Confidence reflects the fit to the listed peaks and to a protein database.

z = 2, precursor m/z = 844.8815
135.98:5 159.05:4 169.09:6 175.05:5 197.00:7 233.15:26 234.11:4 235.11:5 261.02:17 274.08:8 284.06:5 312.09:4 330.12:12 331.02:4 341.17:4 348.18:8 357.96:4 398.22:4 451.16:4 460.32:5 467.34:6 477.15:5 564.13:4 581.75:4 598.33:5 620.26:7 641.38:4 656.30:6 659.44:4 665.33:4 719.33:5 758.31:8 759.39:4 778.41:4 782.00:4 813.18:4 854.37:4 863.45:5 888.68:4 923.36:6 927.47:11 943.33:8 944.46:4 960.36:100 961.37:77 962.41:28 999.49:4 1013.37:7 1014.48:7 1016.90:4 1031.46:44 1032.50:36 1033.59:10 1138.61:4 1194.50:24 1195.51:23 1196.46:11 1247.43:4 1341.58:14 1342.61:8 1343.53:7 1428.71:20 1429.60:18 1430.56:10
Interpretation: M(ox)LSFYAPGWC(cam)GEVR
Assignment confidence: 0.99
PTMs: oxidation on M1 and carbamidomethylation on C10
Error: -0.1 ppm
Backbone bonds with an ion: 10 of 13
Order not shown by the fragments: M1-L2, G8-W9, G11-E12
What each peak is:
135.98 5 Y immonium
159.05 4 W immonium
169.09 6 unknown
175.05 5 y1
197.00 7 unknown
233.15 26 a2
234.11 4 unknown
235.11 5 unknown
261.02 17 b2
274.08 8 y2
284.06 5 unknown
312.09 4 unknown
330.12 12 b3-18
331.02 4 unknown
341.17 4 unknown
348.18 8 b3
357.96 4 unknown
398.22 4 unknown
451.16 4 unknown
460.32 5 y4
467.34 6 a4
477.15 5 b4-18
564.13 4 unknown
581.75 4 unknown
598.33 5 unknown
620.26 7 y5
641.38 4 unknown
656.30 6 unknown
659.44 4 unknown
665.33 4 unknown
719.33 5 unknown
758.31 8 unknown
759.39 4 unknown
778.41 4 unknown
782.00 4 unknown
813.18 4 unknown
854.37 4 unknown
863.45 5 y7
888.68 4 unknown
923.36 6 unknown
927.47 11 unknown
943.33 8 y8-17
944.46 4 y8-17+i
960.36 100 y8
961.37 77 y8+i
962.41 28 unknown
999.49 4 unknown
1013.37 7 y9-18
1014.48 7 unknown
1016.90 4 unknown
1031.46 44 y9
1032.50 36 y9+i
1033.59 10 unknown
1138.61 4 unknown
1194.50 24 y10
1195.51 23 y10+i
1196.46 11 unknown
1247.43 4 unknown
1341.58 14 y11
1342.61 8 y11+i
1343.53 7 unknown
1428.71 20 y12
1429.60 18 y12+i
1430.56 10 unknown

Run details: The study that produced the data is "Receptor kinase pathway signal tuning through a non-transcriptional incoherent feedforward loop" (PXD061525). The sample comes from Arabidopsis thaliana. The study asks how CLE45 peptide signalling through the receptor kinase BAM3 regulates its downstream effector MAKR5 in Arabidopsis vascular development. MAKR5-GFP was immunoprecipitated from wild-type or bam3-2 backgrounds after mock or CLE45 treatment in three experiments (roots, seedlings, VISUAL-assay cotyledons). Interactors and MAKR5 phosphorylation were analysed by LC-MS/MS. The proteins underwent trypsin digestion. Acquired on Orbitrap Fusion. Fragment m/z values are accurate only to about 0.5.